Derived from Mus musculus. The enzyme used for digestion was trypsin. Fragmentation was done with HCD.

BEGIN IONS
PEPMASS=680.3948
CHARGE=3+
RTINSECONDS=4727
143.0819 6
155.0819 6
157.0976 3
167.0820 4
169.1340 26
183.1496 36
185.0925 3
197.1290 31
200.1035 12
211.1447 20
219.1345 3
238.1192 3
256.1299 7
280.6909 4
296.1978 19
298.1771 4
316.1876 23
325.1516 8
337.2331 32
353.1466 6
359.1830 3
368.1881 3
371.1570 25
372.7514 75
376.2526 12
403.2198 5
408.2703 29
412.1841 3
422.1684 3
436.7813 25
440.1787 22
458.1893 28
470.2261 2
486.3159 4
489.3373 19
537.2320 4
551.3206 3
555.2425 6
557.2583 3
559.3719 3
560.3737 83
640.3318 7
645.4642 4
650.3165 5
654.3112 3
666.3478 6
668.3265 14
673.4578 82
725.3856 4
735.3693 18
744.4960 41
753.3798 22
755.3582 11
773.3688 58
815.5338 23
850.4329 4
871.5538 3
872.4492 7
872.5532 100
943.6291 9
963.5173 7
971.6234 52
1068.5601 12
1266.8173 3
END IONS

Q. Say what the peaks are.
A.
b7 872.55
b3 560.37
b4 673.46
y8 773.37
b8 971.62
b5 744.50
int PI-CO 183.15
int VP 197.13
int PGTDS 458.19
int VP-CO 169.13
int PGTD 371.16
y3 316.19
b6 815.53
int PI 211.14
int VPV 296.20
b2 489.34
y11 1068.56
b1 376.25
int AAG 200.10
y8-H2O 755.36
a8 943.63
int PGT 256.13
int PG 155.08
int PGTDSP 555.24
int AA 143.08
y4 403.22
y3-H2O 298.18
a4 645.46
int SP-H2O 167.08
b11 1266.82
y2 219.13
int GV 157.10
int PVVPGT 551.32
int SP 185.09
int PGT-H2O 238.12

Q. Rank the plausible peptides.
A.
#1 (+304.21)-AIAIAAGVPVVPGTDSPIS (almost certain, 99%)

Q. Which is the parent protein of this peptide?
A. Pyruvate carboxylase, mitochondrial (Pc, Q05920), residues 157 to 175; the same sequence is also encoded elsewhere (other genes: 1).